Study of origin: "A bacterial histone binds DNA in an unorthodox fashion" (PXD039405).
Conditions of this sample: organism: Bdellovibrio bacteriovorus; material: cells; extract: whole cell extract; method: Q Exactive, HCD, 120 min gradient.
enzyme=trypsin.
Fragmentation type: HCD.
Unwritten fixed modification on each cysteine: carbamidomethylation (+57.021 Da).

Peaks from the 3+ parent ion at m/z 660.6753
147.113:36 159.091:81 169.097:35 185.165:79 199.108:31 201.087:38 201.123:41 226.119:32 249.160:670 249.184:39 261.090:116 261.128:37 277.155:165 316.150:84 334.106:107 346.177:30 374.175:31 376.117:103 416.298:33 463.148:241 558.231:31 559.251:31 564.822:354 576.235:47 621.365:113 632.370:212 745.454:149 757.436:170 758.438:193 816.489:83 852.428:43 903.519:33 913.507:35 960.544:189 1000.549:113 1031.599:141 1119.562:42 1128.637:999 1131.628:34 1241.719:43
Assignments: y11 (1128.637); a2 (249.160); y11++ (564.822); int SDME (463.148); y5 (632.370); y9 (960.544); b2 (277.155); y6 (745.454); y10 (1031.599); int ME (261.090); y12++ (621.365); int SDM (334.106); int DME (376.117); int LSD (316.150); y7 (816.489); y16++ (852.428); y12 (1241.719); int LS (201.123); y1 (147.113); int PA (169.097); y3 (416.298); y8 (903.519); int PAG (226.119); int MEL (374.175); b3-H2O (346.177)
Suggested sequence: YLSDMELPAGSAISELRK
Est. probability: 99%
Modified residues: none; Formula: C86H142N22O29S; Theoretical neutral mass: 1979.0034 Da; Error: +0.3 ppm; Intensity explained: 80%; Bond coverage: 11 of 17; Protein's organism: Bdellovibrio bacteriovorus; Observed mass: 1979.004 Da; Residues whose order the peaks leave open: Y1-L2, S3-E6, S14-E15, L16-R17